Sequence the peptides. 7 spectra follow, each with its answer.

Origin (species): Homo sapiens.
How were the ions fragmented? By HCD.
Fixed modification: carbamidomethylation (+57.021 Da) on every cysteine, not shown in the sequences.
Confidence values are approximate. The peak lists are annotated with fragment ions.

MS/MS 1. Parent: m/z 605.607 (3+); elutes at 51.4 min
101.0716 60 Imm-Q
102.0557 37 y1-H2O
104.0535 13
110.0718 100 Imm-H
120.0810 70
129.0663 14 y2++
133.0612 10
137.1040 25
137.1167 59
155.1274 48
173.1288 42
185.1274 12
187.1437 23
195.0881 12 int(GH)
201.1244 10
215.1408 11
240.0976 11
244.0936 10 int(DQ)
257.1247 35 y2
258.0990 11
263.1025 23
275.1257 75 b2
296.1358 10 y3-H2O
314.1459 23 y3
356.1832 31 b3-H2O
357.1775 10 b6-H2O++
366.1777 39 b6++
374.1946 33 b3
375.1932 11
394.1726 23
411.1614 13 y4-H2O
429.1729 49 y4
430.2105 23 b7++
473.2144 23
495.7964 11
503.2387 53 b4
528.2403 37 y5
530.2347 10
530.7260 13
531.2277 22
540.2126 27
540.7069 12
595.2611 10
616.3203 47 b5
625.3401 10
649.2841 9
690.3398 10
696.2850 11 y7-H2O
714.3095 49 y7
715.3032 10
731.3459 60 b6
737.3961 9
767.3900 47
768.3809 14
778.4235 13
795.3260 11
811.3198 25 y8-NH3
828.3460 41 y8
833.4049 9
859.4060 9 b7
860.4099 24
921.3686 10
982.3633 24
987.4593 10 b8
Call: HHVELDQQNGEVDGHT
Conf.: very high
Alternative assignments: nothing close
Neutral mass: 1813.799 Da

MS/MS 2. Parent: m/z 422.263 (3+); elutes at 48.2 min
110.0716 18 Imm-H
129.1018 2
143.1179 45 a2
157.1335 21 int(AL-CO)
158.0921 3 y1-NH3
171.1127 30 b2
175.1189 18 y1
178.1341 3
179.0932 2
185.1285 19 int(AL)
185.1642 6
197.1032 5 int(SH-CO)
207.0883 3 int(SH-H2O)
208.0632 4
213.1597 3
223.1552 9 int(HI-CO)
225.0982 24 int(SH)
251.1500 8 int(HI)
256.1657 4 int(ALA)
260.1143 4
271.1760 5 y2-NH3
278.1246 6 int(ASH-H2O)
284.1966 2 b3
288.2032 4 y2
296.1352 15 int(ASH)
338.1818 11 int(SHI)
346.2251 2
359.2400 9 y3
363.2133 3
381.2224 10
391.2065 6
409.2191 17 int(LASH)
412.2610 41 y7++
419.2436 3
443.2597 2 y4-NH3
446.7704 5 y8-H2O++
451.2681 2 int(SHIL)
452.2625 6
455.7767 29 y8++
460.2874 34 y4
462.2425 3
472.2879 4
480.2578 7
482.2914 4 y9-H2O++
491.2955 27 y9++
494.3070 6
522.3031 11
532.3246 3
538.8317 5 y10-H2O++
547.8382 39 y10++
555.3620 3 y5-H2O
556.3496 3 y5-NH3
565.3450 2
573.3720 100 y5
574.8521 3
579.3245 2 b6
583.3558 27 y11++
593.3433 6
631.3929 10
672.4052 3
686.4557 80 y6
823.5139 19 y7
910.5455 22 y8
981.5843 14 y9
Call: VALASHILTALR
Conf.: very high
Alternative assignments: nothing close
Neutral mass: 1263.767 Da

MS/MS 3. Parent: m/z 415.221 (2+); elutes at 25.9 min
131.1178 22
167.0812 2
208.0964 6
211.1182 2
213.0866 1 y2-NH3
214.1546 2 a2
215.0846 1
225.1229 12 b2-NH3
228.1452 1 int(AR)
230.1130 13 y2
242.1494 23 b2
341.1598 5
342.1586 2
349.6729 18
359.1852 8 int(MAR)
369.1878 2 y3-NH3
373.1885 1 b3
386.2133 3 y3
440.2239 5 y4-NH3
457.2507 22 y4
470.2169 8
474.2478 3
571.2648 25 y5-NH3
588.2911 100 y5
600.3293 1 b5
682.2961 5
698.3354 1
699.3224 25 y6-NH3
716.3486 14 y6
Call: LQMARPN
Conf.: very high
Alternative assignments: nothing close
Neutral mass: 828.427 Da

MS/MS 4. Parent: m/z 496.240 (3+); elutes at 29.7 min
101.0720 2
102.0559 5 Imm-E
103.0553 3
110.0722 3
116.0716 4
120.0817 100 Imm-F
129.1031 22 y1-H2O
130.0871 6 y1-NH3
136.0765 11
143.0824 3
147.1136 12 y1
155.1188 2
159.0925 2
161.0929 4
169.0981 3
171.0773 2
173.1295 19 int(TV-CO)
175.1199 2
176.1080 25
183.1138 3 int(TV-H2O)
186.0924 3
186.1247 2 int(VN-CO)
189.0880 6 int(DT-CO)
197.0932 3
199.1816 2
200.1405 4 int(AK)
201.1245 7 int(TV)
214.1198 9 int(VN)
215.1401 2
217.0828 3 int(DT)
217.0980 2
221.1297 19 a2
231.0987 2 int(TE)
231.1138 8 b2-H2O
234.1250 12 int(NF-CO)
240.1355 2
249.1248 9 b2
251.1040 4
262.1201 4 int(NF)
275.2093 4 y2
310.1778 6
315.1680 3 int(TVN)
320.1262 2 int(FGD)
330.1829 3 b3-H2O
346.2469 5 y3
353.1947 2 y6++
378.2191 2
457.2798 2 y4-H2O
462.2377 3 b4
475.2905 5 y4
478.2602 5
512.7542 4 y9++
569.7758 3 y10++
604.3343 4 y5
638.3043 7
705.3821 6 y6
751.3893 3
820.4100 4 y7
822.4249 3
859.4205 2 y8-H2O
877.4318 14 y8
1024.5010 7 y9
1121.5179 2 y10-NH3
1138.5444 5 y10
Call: FTVNFGDTEEAKK picked at isotope +1
Conf.: high
Alternative assignments: nothing close
Neutral mass: 1485.698 Da (M+1 peak)

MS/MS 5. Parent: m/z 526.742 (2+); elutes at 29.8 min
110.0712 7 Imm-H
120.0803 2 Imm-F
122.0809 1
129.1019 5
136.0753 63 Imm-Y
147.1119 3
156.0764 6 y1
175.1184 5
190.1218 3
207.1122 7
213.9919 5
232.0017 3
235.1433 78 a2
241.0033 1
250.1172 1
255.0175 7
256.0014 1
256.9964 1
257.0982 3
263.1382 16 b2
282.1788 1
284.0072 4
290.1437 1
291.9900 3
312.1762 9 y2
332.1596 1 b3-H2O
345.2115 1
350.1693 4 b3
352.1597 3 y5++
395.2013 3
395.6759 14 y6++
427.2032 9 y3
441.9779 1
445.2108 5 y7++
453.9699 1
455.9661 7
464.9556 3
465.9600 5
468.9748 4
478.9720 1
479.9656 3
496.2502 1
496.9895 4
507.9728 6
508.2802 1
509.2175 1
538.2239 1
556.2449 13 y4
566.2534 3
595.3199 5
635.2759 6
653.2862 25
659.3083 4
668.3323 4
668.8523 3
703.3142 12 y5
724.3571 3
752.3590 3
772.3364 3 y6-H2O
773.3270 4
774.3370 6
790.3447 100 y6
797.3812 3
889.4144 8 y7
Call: YVSFEDRH
Conf.: very high
Alternative assignments: nothing close
Neutral mass: 1051.469 Da

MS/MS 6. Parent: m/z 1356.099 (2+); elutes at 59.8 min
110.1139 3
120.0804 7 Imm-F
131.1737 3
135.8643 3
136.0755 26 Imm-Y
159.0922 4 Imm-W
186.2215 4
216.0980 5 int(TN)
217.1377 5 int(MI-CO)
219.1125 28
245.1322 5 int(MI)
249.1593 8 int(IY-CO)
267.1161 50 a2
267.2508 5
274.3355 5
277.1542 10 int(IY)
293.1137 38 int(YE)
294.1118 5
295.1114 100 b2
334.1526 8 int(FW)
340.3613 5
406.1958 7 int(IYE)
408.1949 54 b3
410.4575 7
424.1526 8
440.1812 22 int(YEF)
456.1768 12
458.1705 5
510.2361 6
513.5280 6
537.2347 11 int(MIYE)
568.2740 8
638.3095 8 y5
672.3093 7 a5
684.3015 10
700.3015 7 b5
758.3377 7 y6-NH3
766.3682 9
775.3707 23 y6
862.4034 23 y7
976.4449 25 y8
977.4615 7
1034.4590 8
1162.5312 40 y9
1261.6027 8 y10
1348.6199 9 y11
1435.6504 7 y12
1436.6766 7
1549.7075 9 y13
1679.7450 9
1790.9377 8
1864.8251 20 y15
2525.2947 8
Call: YMIYEFWENSSVWNSHLQTNY
Conf.: very high
Alternative assignments: nothing close
Neutral mass: 2710.183 Da

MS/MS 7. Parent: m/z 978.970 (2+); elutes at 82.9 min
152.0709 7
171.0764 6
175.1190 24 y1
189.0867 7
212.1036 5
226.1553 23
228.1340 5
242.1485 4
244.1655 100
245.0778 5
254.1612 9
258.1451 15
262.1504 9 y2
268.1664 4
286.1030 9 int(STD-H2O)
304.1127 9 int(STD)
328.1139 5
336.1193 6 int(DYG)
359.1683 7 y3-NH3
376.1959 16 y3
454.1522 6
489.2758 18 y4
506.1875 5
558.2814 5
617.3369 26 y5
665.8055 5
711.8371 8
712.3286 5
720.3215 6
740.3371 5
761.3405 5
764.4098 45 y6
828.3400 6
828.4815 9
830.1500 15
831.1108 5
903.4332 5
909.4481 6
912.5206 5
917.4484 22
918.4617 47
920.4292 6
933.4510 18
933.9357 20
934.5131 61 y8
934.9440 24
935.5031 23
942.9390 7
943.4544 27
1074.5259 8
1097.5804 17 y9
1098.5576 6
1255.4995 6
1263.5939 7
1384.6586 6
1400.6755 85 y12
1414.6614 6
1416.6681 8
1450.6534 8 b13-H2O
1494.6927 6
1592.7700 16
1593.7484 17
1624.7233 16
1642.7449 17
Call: (+43.01)-NAGDRSTDYGIFQINSR
Conf.: high
Alternative assignments: nothing close
Neutral mass: 1955.925 Da